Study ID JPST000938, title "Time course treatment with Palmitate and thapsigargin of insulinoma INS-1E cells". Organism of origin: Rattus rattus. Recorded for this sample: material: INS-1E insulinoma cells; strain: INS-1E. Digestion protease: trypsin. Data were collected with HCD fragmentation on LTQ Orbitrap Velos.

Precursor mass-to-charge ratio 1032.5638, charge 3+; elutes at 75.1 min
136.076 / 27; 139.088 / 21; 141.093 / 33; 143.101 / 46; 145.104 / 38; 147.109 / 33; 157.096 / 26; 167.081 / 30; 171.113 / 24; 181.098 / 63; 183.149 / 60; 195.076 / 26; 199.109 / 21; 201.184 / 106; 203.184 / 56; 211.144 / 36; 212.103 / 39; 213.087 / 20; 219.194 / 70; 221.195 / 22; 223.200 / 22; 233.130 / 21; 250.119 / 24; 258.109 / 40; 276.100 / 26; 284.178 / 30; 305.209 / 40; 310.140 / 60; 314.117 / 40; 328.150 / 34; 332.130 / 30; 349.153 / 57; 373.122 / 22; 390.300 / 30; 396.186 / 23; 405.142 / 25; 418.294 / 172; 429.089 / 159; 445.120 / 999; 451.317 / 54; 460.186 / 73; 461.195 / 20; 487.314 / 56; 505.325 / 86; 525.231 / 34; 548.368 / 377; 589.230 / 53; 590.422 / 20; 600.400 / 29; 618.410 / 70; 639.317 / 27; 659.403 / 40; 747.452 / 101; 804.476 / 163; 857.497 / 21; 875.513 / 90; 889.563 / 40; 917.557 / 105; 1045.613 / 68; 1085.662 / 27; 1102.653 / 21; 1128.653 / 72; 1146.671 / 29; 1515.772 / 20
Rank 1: (+304.21)-LSLEGLQTLPSM(+15.99)QEYPLPTEPK(+304.21) (confidence 0.99)
Modifications: an iTRAQ 8-plex tag on the N-terminus, oxidation on M12 and an iTRAQ 8-plex tag on K22
Calculated monoisotopic mass: 3094.6722 Da
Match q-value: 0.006
Precursor neutral mass: 3094.670 Da
Order taken from the database: L9-Y15, P16-L17, P18-E20
Fragment assignments:
  548.368 y2
  418.294 b1
  804.476 b5
  917.557 b6
  747.452 b4
  875.513 y5
  505.325 b2
  460.186 internal PSM(+15.99)Q
  1128.653 b8-H2O
  618.410 b3
  1045.613 b7
  310.140 internal PTE-H2O
  487.314 b2-H2O
  451.317 y1
  589.230 internal PSM(+15.99)QE
  314.117 internal PSM(+15.99)-H2O
  889.563 a6
  305.209 cleaved tag
  659.403 y3-H2O
  328.150 internal PTE
  332.130 internal PSM(+15.99)
  390.300 a1
  1146.671 b8
  600.400 b3-H2O
  1085.662 y7
  136.076 immonium Y
  405.142 internal M(+15.99)QE
  857.497 y5-H2O
  461.195 internal PSM(+15.99)Q iso1
  590.422 a3